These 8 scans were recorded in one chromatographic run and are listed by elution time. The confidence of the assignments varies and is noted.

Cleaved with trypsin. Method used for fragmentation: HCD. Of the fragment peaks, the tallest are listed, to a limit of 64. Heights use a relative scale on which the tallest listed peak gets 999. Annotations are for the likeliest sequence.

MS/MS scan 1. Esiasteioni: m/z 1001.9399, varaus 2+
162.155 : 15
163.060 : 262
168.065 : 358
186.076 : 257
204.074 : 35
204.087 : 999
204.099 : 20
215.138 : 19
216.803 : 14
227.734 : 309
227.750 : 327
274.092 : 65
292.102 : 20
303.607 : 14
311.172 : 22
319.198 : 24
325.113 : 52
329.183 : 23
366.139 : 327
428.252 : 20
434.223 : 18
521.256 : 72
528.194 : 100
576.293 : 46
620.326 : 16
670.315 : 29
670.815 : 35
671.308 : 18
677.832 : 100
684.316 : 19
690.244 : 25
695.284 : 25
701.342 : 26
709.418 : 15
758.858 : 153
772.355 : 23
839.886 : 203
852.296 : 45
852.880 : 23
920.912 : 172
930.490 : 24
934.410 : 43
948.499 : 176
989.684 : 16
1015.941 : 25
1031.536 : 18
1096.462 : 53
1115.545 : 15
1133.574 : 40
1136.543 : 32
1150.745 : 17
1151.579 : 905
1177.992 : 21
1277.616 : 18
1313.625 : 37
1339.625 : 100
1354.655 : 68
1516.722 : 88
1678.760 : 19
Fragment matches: y3 +ATK 319.198; y4 +D 434.223; y5 +S 521.256; y6 +V 620.326; b2 +IT 215.138; b3 +N 329.183; b4 +V 428.252; b7 +SDA 701.342; b3-H2O 311.172; b7-NH3 684.316; ox HexNAc-2H2O 168.065; ox HexNAc-H2O 186.076; ox HexNAc 204.087; ox HexHexNAc 366.139; ox Hex2HexNAc 528.194; Y1 2+ 576.293; Y2 2+ 677.832; Y3 2+ 758.858; Y4 2+ 839.886; Y5 2+ 920.912; Y0 948.499; Y1 1151.579; Y2 1354.655; Y3 1516.722; Y4 1678.760
Top candidate: ITNVSDATK with an N-glycan of about 1054 Da, composition not settled - probable, 90%
Neutral mass: 2001.865 Da

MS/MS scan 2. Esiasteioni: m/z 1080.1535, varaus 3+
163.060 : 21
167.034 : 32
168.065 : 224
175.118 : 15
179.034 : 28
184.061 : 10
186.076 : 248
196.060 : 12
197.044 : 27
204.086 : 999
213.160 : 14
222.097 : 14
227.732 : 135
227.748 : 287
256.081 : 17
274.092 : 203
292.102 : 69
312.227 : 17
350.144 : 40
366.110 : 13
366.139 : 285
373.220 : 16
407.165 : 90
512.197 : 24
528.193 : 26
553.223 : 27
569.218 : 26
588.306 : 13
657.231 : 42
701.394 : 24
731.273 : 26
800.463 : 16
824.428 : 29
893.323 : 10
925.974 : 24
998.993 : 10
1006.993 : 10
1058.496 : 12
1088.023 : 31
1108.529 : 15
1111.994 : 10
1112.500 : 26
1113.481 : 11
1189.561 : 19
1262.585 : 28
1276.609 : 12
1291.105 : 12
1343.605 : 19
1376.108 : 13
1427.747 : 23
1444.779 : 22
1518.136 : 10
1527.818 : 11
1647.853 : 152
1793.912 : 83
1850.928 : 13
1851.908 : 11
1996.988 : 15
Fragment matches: y1 +R 175.118; y3 +PT 373.220; y5 +TN 588.306; y6 +I 701.394; y7 +V 800.463; ox HexNAc-2H2O 168.065; ox HexNAc-H2O 186.076; ox HexNAc 204.086; ox HexHexNAc 366.139; ox HexHexNAcFuc 512.197; ox Hex2HexNAc 528.193; Y1 2+ 824.428; Y2 2+ 925.974; Y2+Fuc 2+ 998.993; Y3 2+ 1006.993; Y4 2+ 1088.023; Y0 1444.779; Y1 1647.853; Y1+Fuc 1793.912; Y2 1850.928; Y2+Fuc 1996.988; internal LV 213.160
Top candidate: ANSTGTLVITNPTR with an N-glycan of about 1794 Da, composition not settled - probable, 90%
Neutral mass: 3237.439 Da

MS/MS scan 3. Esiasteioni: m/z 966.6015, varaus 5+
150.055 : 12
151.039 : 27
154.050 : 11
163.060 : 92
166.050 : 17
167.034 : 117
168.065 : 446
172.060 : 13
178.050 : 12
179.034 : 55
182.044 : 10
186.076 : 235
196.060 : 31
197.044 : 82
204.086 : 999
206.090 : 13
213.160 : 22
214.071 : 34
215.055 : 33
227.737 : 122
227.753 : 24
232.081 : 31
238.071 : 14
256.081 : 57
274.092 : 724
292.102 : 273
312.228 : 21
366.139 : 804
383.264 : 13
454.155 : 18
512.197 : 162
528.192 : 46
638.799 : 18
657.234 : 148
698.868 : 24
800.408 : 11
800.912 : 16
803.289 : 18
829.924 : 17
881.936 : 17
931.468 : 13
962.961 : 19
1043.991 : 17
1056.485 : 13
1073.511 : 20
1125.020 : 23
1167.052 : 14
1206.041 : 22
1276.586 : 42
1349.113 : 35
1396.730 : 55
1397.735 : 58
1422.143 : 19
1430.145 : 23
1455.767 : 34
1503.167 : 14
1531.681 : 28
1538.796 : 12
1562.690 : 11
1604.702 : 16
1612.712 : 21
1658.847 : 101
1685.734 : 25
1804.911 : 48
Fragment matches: y10 1073.511; b2 +VL 213.160; b3 +V 312.228; b4 +A 383.264; y10-NH3 1056.485; ox HexNAc-2H2O 168.065; ox HexNAc-H2O 186.076; ox HexNAc 204.086; ox NeuAc-H2O 274.092; ox NeuAc 292.102; ox HexHexNAc 366.139; ox HexHexNAcFuc 512.197; ox Hex2HexNAc 528.192; ox HexHexNAcNeuAc 657.234; Y1 2+ 829.924; Y2 2+ 931.468; Y0 1455.767; Y1 1658.847; Y1+Fuc 1804.911
Top candidate: VLVAPPSEEAN[Glycan:HexNAc6Hex7Fuc1NeuAc3]TTK at M+1 - probable, 90%
Neutral mass: 4827.971 Da (M+1 peak)

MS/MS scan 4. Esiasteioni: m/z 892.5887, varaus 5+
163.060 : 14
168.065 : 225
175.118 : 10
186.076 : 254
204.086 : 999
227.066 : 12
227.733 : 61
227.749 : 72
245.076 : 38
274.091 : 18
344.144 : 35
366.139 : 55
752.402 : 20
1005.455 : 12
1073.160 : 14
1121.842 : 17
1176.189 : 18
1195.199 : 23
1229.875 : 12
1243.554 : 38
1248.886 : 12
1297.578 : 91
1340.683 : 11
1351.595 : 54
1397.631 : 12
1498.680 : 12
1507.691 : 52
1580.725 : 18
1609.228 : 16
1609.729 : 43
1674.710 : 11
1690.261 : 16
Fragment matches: no assignments
Top candidate: unidentified
Neutral mass: 4457.907 Da

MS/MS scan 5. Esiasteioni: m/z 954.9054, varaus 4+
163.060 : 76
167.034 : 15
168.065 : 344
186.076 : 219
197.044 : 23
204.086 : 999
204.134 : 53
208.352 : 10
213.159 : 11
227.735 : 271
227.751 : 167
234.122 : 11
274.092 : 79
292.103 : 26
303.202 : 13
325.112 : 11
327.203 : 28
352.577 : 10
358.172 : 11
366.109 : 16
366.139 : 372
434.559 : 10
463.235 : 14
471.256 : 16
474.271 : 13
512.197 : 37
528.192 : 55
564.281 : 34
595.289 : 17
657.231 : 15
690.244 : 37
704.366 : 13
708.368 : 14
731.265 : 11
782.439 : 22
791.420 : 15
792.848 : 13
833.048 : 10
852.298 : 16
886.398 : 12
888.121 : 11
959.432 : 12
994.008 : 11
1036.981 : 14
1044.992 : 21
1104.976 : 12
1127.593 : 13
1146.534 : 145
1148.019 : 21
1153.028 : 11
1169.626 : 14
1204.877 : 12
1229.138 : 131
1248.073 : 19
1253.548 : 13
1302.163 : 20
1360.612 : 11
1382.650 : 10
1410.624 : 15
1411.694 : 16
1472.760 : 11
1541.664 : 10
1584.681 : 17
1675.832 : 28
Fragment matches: y2 +GK 204.134; y3 +V 303.202; y4 +C[Carbamidomethyl] 463.235; y5 +T 564.281; b2 +VI 213.159; b3 +N 327.203; b4 +F 474.271; b6 +YA 708.368; ox HexNAc-2H2O 168.065; ox HexNAc-H2O 186.076; ox HexNAc 204.086; ox HexHexNAc 366.139; ox HexHexNAcFuc 512.197; ox Hex2HexNAc 528.192; Y3 3+ 886.398; Y0 2+ 1044.992; Y1 2+ 1146.534; Y2 2+ 1248.073
Top candidate: VINFYAGANQSM[Oxidation]NVTC[Carbamidomethyl]VGK plus an N-glycan near 1728 Da; its composition is open - probable, 90%
Neutral mass: 3815.592 Da

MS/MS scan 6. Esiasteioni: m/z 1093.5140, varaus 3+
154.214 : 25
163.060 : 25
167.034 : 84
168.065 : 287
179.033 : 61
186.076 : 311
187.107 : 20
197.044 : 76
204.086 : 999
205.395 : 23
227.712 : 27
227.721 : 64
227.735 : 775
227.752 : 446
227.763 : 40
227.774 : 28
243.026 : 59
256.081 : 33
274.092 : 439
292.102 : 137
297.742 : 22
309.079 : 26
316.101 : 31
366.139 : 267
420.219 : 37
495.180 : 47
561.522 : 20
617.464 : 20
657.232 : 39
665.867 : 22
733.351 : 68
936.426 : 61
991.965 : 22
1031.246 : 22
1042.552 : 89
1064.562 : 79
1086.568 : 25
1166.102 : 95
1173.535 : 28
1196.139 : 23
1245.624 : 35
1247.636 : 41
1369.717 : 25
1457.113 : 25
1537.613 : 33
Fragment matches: no assignments
Top candidate: no peptide assigned
Neutral mass: 3277.520 Da

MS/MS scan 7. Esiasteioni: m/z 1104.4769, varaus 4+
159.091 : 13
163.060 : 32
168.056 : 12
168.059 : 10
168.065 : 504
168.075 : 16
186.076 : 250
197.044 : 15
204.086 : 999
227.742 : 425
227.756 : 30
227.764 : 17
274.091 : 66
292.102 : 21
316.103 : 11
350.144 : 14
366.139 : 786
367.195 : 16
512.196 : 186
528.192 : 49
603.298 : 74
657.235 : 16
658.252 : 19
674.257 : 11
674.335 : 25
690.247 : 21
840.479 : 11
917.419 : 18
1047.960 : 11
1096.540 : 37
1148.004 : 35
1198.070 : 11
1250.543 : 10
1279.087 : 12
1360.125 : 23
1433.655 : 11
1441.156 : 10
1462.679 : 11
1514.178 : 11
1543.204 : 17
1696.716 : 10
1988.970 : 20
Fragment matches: y5 603.298; y6 +A 674.335; y8 +NE 917.419; b8 840.479; ox HexNAc-2H2O 168.065; ox HexNAc-H2O 186.076; ox HexNAc 204.086; ox NeuAc-H2O 274.091; ox NeuAc 292.102; ox HexHexNAc 366.139; ox HexHexNAcFuc 512.196; ox Hex2HexNAc 528.192; ox HexHexNAcNeuAc 657.235; Y1 2+ 1096.540; Y2 2+ 1198.070; Y3 2+ 1279.087; Y4 2+ 1360.125; Y5 2+ 1441.156; Y0 1988.970
Top candidate: AVISLLN[Glycan:HexNAc5Hex6Fuc1NeuAc1]ETMNEAPEETK at M+1 - probable, 90%
Neutral mass: 4413.878 Da (M+1 peak)

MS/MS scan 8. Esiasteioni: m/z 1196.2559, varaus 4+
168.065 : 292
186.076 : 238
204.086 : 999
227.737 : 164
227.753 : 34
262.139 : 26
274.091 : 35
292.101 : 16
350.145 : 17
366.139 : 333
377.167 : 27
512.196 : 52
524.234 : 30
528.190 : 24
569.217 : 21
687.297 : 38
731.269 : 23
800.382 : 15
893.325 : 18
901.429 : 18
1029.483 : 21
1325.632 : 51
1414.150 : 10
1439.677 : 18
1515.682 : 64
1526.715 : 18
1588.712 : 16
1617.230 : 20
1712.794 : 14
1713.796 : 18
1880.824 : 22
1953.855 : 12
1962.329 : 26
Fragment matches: y2 +DK 262.139; y3 +D 377.167; y4 +F 524.234; y5 +Y 687.297; y6 +L 800.382; y7 +T 901.429; y8 +Q 1029.483; y11 +PAQ 1325.632; y12 +N 1439.677; y13 +S 1526.715; y14 +W 1712.794; ox HexNAc-2H2O 168.065; ox HexNAc-H2O 186.076; ox HexNAc 204.086; ox NeuAc-H2O 274.091; ox NeuAc 292.101; ox HexHexNAc 366.139; ox Hex2HexNAc 528.190; Y0 2+ 1414.150; Y1 2+ 1515.682; Y2 2+ 1617.230; y14 M+1 1713.796
Top candidate: VDQNDNTSLQWSNPAQQTLYFDDK plus an N-glycan near 1955 Da; its composition is open - probable, 90%
Neutral mass: 4780.994 Da